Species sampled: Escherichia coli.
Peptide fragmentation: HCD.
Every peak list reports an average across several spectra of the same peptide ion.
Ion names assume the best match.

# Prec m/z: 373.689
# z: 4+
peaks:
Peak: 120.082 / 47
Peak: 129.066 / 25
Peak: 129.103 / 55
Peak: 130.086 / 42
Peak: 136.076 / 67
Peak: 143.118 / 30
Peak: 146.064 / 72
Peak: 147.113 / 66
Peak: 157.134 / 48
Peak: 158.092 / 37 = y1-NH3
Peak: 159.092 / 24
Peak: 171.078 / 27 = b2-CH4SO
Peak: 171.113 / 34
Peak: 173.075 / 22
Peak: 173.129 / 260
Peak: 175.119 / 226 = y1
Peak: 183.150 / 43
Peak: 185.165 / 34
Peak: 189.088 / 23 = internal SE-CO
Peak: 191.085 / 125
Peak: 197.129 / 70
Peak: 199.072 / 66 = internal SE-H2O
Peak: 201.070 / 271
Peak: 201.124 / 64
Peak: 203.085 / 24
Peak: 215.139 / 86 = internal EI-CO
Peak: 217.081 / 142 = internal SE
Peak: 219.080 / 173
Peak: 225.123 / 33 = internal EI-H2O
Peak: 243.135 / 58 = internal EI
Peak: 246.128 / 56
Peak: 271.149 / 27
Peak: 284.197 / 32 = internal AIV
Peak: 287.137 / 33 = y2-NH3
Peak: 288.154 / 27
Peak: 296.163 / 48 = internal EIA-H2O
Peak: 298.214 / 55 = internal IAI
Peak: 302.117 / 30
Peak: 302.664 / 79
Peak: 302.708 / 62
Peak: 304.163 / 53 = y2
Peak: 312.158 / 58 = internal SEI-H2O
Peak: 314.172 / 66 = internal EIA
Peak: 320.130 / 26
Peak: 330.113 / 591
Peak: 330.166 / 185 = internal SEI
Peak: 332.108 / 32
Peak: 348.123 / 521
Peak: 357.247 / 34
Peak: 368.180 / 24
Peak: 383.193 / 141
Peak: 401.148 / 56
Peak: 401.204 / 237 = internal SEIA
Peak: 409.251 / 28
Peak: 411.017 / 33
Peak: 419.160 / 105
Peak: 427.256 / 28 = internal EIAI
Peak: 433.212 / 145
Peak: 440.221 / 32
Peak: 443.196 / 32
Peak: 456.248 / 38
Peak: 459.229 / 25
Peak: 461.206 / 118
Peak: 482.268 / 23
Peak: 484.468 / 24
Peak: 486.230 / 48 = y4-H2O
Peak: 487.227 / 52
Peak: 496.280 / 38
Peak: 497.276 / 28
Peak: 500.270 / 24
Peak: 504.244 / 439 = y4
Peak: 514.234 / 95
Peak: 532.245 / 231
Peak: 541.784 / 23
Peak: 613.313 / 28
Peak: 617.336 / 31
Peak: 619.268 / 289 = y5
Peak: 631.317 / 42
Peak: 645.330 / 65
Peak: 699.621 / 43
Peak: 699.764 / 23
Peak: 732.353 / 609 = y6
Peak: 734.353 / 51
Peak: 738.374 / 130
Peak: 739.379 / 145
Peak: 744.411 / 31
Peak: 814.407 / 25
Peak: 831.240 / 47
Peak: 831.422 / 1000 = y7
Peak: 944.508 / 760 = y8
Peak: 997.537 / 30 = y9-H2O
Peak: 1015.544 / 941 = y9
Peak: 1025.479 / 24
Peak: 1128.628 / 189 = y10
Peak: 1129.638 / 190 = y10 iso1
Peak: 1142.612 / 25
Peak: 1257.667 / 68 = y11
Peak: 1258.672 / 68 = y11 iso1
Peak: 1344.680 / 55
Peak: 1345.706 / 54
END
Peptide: M(ox)SEIAIVLDEAER
Est. probability: 0.99
Mods: oxidation on M1 | Molecular formula: C62H106N16O24S | Calculated mass: 1490.7287 Da | Share of listed intensity explained: 54% | Backbone bonds with an ion: 10 of 12 | From protein: Biosynthetic arginine decarboxylase (speA, P21170) | Location: 200-212 | Taxon: Escherichia coli | Order not fixed by the main ion series: M1-S2, E10-A11